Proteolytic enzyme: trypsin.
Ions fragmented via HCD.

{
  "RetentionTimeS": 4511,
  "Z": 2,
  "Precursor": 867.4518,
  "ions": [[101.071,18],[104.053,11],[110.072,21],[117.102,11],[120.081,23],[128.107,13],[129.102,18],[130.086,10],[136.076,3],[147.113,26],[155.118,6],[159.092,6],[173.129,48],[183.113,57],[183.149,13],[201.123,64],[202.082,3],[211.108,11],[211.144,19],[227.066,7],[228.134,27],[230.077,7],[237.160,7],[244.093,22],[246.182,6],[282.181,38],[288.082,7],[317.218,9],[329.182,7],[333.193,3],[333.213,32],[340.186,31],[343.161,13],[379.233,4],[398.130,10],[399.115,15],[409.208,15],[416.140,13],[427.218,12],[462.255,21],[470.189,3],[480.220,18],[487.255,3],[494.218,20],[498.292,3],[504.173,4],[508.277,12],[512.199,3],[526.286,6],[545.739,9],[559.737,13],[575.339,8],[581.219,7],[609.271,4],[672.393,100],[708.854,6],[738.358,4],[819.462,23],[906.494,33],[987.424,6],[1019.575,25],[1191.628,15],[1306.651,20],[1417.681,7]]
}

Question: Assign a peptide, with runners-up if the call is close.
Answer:
1) VTVQDGDLSFPLESVK (prob. 99%)

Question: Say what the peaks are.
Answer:
* 101.071 = immonium Q
* 120.081 = immonium F
* 129.102 = y1-18
* 130.086 = y1-17
* 147.113 = y1
* 173.129 = a2
* 183.113 = b2-18
* 183.149 = PL-28 internal
* 201.123 = b2
* 211.144 = PL internal
* 228.134 = VQ internal
* 244.093 = QD internal
* 246.182 = y2
* 282.181 = b3-18
* 288.082 = DGD internal
* 329.182 = TVQ internal
* 333.213 = y3
* 340.186 = PLE internal
* 343.161 = VQD internal
* 416.140 = QDGD internal
* 427.218 = PLES internal
* 462.255 = y4
* 487.255 = FPLE internal
* 526.286 = PLESV internal
* 575.339 = y5
* 672.393 = y6
* 708.854 = y13-18^2+
* 819.462 = y7
* 906.494 = y8
* 1019.575 = y9
* 1191.628 = y11
* 1306.651 = y12
* 1417.681 = y13-17

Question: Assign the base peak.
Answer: Peak m/z 672.393 -> y6: the last 6 residues (PLESVK), charge 1+.

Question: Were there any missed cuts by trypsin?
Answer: None.

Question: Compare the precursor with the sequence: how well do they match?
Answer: +0.4 ppm, based on a calculated m/z of 867.4514.